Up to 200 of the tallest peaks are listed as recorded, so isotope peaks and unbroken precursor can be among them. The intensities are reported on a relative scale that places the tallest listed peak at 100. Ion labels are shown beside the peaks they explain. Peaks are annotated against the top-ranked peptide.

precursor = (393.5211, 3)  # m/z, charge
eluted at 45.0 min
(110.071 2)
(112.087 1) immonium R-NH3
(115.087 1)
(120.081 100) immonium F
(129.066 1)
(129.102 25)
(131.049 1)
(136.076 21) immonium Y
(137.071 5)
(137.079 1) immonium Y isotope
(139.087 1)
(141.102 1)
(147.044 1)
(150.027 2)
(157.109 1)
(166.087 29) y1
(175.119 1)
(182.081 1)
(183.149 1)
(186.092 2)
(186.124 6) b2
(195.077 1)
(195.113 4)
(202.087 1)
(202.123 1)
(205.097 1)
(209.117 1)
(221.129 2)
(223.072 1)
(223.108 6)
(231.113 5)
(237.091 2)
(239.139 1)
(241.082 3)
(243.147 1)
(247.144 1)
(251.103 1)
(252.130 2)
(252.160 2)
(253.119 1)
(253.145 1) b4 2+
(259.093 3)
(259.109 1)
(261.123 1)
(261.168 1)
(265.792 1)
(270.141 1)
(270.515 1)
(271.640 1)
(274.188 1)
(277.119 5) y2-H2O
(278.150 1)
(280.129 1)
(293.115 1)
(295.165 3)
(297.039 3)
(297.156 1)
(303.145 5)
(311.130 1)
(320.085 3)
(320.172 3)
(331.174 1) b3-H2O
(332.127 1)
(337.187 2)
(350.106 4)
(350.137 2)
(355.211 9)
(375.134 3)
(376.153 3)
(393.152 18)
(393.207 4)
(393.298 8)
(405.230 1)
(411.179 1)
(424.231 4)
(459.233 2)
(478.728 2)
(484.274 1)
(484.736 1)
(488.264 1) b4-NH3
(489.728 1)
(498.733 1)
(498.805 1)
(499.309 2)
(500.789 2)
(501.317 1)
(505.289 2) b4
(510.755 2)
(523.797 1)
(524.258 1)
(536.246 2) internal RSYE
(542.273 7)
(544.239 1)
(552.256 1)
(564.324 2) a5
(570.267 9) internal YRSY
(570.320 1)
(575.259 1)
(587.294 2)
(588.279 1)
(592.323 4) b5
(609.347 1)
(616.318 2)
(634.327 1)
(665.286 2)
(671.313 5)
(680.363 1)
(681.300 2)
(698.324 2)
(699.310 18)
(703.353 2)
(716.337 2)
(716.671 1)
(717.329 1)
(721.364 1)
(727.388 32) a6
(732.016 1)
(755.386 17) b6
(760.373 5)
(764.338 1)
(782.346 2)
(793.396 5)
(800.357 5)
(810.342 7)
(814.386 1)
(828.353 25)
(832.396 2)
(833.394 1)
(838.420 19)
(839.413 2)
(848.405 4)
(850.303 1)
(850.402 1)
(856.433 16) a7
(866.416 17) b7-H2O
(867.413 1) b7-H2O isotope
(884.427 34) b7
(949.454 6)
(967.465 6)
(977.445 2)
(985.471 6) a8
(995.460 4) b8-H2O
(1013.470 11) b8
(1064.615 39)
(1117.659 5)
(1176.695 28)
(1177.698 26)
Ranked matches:
1. GKYRSYEEF - 99%
Modified residues: none
Precursor error: +0.9 ppm
Bonds covered: 6 of 8
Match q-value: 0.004
Source protein: Zinc finger MYND domain-containing protein 11 (ZMYND11, Q15326)
Organism: Homo sapiens
Observed mass: 1177.541 Da
Order not fixed by the main ion series: G1-K2, Y3-R4

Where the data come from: Sample: Homo sapiens. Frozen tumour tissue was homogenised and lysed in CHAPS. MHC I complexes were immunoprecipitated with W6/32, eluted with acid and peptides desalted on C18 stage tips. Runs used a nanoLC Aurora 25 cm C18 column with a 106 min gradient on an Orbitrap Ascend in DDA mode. Sample details: material: primary tumor tissue (colon); clinical group: colorectal adenocarcinoma; extract: HLA class I peptides (W6/32 immunoprecipitation). Digestion: none; peptides measured without protease treatment. Source instrument: Orbitrap Ascend.